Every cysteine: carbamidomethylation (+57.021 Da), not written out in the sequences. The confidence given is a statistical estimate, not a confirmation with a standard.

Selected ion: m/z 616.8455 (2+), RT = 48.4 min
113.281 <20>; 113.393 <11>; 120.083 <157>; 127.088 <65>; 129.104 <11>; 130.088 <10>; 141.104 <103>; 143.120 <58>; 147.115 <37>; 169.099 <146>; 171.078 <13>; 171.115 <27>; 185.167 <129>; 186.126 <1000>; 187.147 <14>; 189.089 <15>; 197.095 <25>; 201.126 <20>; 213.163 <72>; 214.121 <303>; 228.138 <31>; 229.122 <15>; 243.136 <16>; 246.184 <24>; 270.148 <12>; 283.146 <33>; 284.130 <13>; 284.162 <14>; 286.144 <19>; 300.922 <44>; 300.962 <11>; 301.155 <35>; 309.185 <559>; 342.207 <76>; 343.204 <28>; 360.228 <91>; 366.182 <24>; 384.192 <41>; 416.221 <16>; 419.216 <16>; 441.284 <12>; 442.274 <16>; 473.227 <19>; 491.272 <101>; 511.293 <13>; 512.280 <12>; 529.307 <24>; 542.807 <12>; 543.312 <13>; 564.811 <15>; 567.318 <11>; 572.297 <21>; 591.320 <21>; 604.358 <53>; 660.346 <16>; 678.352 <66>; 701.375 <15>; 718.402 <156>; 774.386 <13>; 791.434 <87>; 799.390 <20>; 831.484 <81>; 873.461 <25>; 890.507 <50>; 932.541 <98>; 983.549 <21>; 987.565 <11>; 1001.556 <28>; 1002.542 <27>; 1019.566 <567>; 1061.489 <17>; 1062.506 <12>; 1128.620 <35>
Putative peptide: NVSTINLMNVK
Confidence: 99%
Formula: C52H93N15O17S
Monoisotopic mass: 1231.6595 Da
Protein's organism: Carnobacterium maltaromaticum
Interpreted peaks:
  147.115 y1
  246.184 y2
  360.228 y3
  491.272 y4
  604.358 y5
  718.402 y6
  831.484 y7
  932.541 y8
  1019.566 y9
  214.121 b2
  301.155 b3
  873.461 b8
  129.104 y1-H2O
  130.088 y1-NH3
  343.204 y3-NH3
  701.375 y6-NH3
  1001.556 y9-H2O
  1002.542 y9-NH3
  197.095 b2-NH3
  283.146 b3-H2O
  284.130 b3-NH3
  384.192 b4-H2O
  186.126 a2
  171.078 int ST-H2O
  189.089 int ST
  228.138 int IN
  416.221 int STIN
  442.274 int TINL
  473.227 int NLMN

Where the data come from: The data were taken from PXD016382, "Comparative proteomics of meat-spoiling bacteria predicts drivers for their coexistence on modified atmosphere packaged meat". Experimental condition: material: bacterial cells; medium: meat simulation medium; time: exponential growth phase. The sample was digested using trypsin. Instrument: Q Exactive HF-X (fragmentation by HCD).